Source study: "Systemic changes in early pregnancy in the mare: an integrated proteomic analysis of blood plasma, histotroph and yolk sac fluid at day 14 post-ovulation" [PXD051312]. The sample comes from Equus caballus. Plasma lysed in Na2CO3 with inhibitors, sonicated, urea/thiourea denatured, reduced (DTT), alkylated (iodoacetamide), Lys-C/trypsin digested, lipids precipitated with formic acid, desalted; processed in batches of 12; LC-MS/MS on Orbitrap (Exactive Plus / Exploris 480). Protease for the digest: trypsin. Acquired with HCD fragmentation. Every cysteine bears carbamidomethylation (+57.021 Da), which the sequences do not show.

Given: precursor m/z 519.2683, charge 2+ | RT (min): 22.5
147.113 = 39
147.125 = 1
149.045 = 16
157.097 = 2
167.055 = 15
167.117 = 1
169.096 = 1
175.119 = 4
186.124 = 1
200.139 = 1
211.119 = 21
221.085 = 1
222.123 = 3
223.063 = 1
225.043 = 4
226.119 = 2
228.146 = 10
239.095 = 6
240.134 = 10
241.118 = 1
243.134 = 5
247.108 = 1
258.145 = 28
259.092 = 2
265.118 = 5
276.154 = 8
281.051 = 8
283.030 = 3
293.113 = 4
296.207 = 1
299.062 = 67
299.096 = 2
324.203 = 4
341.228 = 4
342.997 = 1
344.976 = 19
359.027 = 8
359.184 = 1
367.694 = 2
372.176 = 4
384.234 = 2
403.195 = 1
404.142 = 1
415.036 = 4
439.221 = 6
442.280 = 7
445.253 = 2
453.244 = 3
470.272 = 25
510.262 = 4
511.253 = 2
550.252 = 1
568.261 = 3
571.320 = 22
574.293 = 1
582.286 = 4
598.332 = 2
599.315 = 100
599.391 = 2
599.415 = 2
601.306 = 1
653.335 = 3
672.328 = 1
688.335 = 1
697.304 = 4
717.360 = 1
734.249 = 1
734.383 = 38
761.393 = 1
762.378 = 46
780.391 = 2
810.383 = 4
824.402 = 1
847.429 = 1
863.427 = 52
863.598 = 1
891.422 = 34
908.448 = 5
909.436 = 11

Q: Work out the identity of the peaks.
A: 147.113 y1; 276.154 y2; 439.221 y3; 568.261 y4; 697.304 y5; 810.383 y6; 228.146 b2; 341.228 b3; 470.272 b4; 599.315 b5; 762.378 b6; 891.422 b7; 258.145 y2-H2O; 550.252 y4-H2O; 211.119 b2-NH3; 324.203 b3-NH3; 453.244 b4-NH3; 582.286 b5-NH3; 442.280 a4; 571.320 a5; 734.383 a6; 863.427 a7; 510.262 prec-H2O^2; 243.134 int IE; 259.092 int EE; 265.118 int EY-CO; 293.113 int EY; 372.176 int IEE

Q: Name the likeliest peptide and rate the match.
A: ARIEEYEK (99%)

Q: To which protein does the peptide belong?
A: ATP synthase peripheral stalk subunit d (ATP5PD, A0A9L0TAI0), residues 148 to 155.